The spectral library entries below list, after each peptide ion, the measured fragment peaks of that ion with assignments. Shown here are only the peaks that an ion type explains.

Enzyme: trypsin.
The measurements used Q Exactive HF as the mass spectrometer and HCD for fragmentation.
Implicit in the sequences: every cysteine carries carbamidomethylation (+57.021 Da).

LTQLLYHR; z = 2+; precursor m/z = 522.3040
{136.076, 999} imm Y
{175.119, 739} y1
{187.144, 375} a2
{197.129, 238} b2-H2O
{215.139, 196} b2
{312.178, 192} y2
{325.188, 184} b3-H2O
{475.242, 443} y3
{588.327, 628} y4
{701.411, 688} y5
{829.473, 520} y6
{930.516, 233} y7
Assignment confidence: 99%

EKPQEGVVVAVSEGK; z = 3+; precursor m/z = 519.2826
{129.102, 999} y1-H2O
{130.086, 240} y1-NH3
{147.113, 548} y1
{186.124, 107} y2-H2O
{187.108, 98} y2-NH3
{204.134, 486} y2
{240.134, 219} b2-H2O
{258.144, 172} b2
{315.167, 135} y3-H2O
{333.177, 152} y3
{355.161, 179} int(PQE)
{412.183, 121} int(PQEG)
{420.210, 579} y4
{483.258, 110} b4
{511.249, 246} int(PQEGV)
{590.316, 907} y6
{610.319, 107} int(PQEGVV)
{651.305, 99} b6-H2O
{669.322, 139} b6
{689.383, 496} y7
{750.379, 246} b7-H2O
{768.391, 303} b7
{788.459, 141} y8
{849.448, 122} b8-H2O
{850.440, 118} b8-NH3
{867.458, 240} b8
Assignment confidence: 99%

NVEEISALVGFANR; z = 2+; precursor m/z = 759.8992
{120.081, 999} imm F
{157.133, 110} int(AL-CO)
{158.092, 73} y1-NH3
{173.129, 78} int(IS-CO)
{175.119, 402} y1
{185.129, 71} int(AL)
{186.124, 853} a2
{201.124, 143} int(IS)
{214.119, 454} b2
{215.141, 105} int(EI-CO)
{229.119, 128} int(VE)
{243.133, 86} int(EI)
{259.092, 167} int(EE)
{343.162, 233} b3
{472.203, 226} b4
{507.269, 77} y4
{564.290, 417} y5
{663.359, 297} y6
{776.445, 261} y7
{847.482, 255} y8
{934.512, 780} y9
{1047.597, 333} y10
{1176.640, 260} y11
{1305.680, 399} y12
Assignment confidence: 99%